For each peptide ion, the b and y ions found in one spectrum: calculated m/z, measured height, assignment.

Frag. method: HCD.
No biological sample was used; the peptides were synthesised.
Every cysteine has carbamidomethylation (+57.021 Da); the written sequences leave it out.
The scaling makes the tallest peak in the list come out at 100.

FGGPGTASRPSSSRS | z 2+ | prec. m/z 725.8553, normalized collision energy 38
(106.050;1.4) = y1|(205.097;20.3) = b2|(262.119;18.7) = b3
(262.151;6.8) = y2|(349.183;7.1) = y3|(359.171;1.8) = b4
(388.704;3.1) = y7^2+|(416.193;4.9) = b5|(432.220;5.0) = y8^2+
(436.215;8.4) = y4|(467.739;8.8) = y9^2+|(517.241;5.0) = b6
(518.263;3.8) = y10^2+|(523.247;3.2) = y5|(588.278;3.3) = b7
(595.300;23.1) = y12^2+|(620.300;100.0) = y6|(623.810;15.1) = y13^2+
(652.321;18.9) = y14^2+|(673.334;63.1) = b14^2+|(831.411;26.3) = b9
(1102.528;3.2) = b12|(1189.560;3.4) = b13|(1189.592;3.4) = y12

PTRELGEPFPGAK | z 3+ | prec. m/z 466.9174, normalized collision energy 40
(147.113;30.4) = y1|(186.616;2.7) = y4^2+|(199.108;4.3) = b2
(218.150;10.1) = y2|(242.629;7.5) = b4^2+|(275.171;18.0) = y3
(299.171;3.0) = b5^2+|(308.676;5.8) = y6^2+|(327.682;2.5) = b6^2+
(355.209;5.8) = b3|(372.224;100.0) = y4|(392.203;8.8) = b7^2+
(440.730;10.1) = b8^2+|(484.251;10.3) = b4|(519.293;11.0) = y5
(597.336;4.4) = b5|(616.345;10.5) = y6|(651.346;5.6) = y12^2+
(654.357;25.9) = b6|(783.400;27.9) = b7

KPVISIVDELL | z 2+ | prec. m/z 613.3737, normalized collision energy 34
(132.102;24.5) = y1|(226.155;2.5) = b2|(245.186;22.0) = y2
(325.223;7.1) = b3|(369.250;3.0) = b7^2+|(426.763;6.1) = b8^2+
(438.307;12.1) = b4|(491.284;2.2) = b9^2+|(525.340;7.8) = b5
(638.424;29.9) = b6|(737.492;26.6) = b7|(852.519;38.6) = b8
(981.562;100.0) = b9|(1094.646;15.1) = b10

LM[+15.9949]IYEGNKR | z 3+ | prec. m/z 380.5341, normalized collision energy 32
(175.119;45.2) = y1|(209.132;3.2) = y3^2+|(237.643;13.0) = y4^2+
(261.127;28.9) = b2|(302.164;4.0) = y5^2+|(303.214;17.0) = y2
(374.211;6.2) = b3|(383.696;31.6) = y6^2+|(417.257;7.6) = y3
(440.238;8.6) = y7^2+|(474.278;73.2) = y4|(513.755;2.6) = y8^2+
(537.274;0.8) = b4|(603.321;82.1) = y5|(766.384;100.0) = y6
(879.468;7.0) = y7